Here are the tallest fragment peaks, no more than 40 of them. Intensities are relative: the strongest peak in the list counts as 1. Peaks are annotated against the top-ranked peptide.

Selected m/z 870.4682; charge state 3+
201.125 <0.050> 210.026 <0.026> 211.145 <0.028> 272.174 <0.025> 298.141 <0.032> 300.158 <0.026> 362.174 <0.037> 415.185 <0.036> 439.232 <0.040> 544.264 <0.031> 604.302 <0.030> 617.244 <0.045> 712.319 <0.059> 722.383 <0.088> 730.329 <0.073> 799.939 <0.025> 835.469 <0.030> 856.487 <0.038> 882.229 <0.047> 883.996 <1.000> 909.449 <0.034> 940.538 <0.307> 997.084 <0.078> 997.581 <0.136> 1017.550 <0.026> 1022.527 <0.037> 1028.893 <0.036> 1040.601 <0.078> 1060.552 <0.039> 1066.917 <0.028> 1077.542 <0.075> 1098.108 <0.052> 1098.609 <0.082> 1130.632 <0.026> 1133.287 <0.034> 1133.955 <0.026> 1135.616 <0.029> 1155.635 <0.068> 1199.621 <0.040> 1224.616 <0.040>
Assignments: y9 1017.550 | y10 +L 1130.632 | y13++ +PTD 722.383 | y15++ +LL 835.469 | y16++ +P 883.996 | y17++ +L 940.538 | y18++ +L 997.084 | y19++ +S 1040.601 | y20++ +D 1098.108 | y21++ +D 1155.635 | b3 +ADI 300.158 | b4 +D 415.185 | b6 +DS 617.244 | b7 +L 730.329 | b7-H2O 712.319 | internal SL 201.125 | internal LP 211.145 | y18++ 13C 997.581 | y20++ 13C 1098.609
Shortlist:
  ADIDDSLLPLLPTDLASEAQSLRR (confidence 0.90)
Modified residues: none
Chemical formula: C112H189N31O40
Calculated mass: 2608.3708 Da
Mass error: +4.6 ppm
Cleavages seen: 10 of 23
Precursor neutral mass: 2608.383 Da
Specificity: one end was not made by the enzyme
Order not fixed by the main ion series: A1-I3, P12-D14, A16-R24

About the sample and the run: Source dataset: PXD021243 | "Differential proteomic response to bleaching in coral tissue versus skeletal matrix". The sample: organism: Montipora capitata; material: skeletal matrix; treatment: non-bleached. The digest was prepared with trypsin. For these measurements the instrument was Q Exactive and fragmentation was done by HCD.